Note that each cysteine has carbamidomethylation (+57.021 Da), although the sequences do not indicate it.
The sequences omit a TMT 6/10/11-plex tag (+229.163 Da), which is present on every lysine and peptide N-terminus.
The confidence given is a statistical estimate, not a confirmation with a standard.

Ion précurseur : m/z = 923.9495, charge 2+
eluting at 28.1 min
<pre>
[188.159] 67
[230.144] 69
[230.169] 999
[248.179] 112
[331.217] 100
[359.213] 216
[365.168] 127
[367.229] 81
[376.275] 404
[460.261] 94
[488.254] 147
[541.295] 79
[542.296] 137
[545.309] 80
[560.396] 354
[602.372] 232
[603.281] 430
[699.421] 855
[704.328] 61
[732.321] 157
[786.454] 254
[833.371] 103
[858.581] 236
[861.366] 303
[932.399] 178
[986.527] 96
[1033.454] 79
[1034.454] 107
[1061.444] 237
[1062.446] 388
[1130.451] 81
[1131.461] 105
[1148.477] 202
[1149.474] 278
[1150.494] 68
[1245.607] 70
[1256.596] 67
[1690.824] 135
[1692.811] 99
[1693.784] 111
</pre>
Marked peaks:
mz,ion
230.169,intact tag
331.217,a1
359.213,b1
376.275,y1
460.261,a2
488.254,b2
602.372,y3
603.281,b3
699.421,y4
704.328,a4
732.321,b4
786.454,y5
833.371,a5
861.366,b5
932.399,b6
986.527,y7
1033.454,a7
1061.444,b7
1148.477,b8
1149.474,b8 isotope
Leading candidate: EEDEEAESPPEK, 99%
Elemental formula: C72[13C]8H125N15[15N]2O32
Mass error: -2.2 ppm
Matched intensity: 68%
Bond coverage: 10 of 11
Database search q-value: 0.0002
Protein: Nuclear ubiquitous casein and cyclin-dependent kinase substrate 1 (Nucks1, Q80XU3)
Species: Mus musculus
Measured neutral mass: 1845.884 Da

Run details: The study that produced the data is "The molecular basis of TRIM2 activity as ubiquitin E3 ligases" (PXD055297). Species in the dataset: Homo sapiens and Mus musculus. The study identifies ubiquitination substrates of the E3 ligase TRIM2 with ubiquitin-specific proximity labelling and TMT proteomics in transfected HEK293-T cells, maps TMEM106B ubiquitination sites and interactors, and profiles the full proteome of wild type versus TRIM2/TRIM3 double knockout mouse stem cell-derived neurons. Sample details: method: TMT isobaric labelling, high pH reversed-phase fractionation, nanoLC-MS/MS DDA; fraction: fraction 10. Proteins were cut into peptides with trypsin. Precursor fragmentation: HCD.